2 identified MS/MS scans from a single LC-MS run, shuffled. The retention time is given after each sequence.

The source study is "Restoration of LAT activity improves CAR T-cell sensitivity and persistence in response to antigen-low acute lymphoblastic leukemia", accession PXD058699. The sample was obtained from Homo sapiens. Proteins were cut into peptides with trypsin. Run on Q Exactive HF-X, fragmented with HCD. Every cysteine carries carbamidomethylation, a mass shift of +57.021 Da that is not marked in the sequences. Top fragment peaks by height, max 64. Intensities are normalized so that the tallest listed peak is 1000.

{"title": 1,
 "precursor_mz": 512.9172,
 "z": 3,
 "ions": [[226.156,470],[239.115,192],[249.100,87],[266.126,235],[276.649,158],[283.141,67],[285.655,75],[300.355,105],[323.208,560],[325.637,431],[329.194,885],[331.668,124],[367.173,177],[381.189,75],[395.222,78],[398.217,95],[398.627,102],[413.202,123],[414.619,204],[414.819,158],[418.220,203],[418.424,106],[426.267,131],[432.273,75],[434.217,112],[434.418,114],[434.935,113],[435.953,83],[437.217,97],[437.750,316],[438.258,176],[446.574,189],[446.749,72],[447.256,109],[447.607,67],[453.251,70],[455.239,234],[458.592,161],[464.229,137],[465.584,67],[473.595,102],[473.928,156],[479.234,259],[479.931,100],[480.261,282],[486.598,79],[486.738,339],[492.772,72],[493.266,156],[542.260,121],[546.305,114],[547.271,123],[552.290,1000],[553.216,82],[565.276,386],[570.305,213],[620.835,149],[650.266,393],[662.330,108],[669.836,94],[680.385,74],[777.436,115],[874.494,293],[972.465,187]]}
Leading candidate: TPTHQPPKPGS[Phospho]PGR
Confidence in the match: 99%
Assigned peaks:
226.156  internal PK
239.115  internal TH
266.126  internal HQ
276.649  y6-H3PO4++
283.141  b5++
323.208  internal PPK
325.637  y6++
329.194  y3+
331.668  b6++
367.173  internal THQ
398.217  y4-H3PO4+
413.202  y11+++
437.217  b4+
437.750  y9-H3PO4++
455.239  y5-H3PO4+
464.229  internal PTHQ
479.234  y13+++
480.261  p-H3PO4+++
486.738  y9++
492.772  b9++
542.260  y10-NH3++
547.271  b5-H2O+
552.290  y6-H3PO4+
553.216  y5+
565.276  b5+
570.305  y11-H3PO4++
620.835  y12-H3PO4++
650.266  y6+
662.330  b6+
680.385  y7-H3PO4+
777.436  y8-H3PO4+
874.494  y9-H3PO4+
972.465  y9+
tR = 26.3 min

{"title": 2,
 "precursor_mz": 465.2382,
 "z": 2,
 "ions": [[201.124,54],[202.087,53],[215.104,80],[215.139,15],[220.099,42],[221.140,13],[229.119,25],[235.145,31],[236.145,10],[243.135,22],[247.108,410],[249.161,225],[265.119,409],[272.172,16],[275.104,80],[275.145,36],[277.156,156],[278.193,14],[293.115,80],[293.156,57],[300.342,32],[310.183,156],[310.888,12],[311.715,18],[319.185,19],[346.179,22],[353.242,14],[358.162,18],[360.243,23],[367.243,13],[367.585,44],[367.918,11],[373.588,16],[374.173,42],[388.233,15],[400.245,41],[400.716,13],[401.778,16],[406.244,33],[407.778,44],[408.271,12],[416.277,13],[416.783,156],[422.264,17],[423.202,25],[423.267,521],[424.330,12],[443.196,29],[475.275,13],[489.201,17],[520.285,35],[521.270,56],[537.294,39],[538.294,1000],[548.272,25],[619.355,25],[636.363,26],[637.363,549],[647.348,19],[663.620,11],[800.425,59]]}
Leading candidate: EYVDLER[Label:13C(6)]
Confidence in the match: 99%
Assigned peaks:
201.124  internal DL-CO
215.104  internal VD
215.139  internal LE-CO
229.119  internal DL
243.135  internal LE
265.119  a2+
275.104  b2-H2O+
293.115  b2+
293.156  y2-NH3+
310.183  y2+
319.185  y5++
358.162  internal DLE
374.173  b3-H2O+
400.716  y6++
406.244  y3-NH3+
423.267  y3+
489.201  b4-H2O+
520.285  y4-H2O+
521.270  y4-NH3+
538.294  y4+
619.355  y5-H2O+
637.363  y5+
800.425  y6+
tR = 45.9 min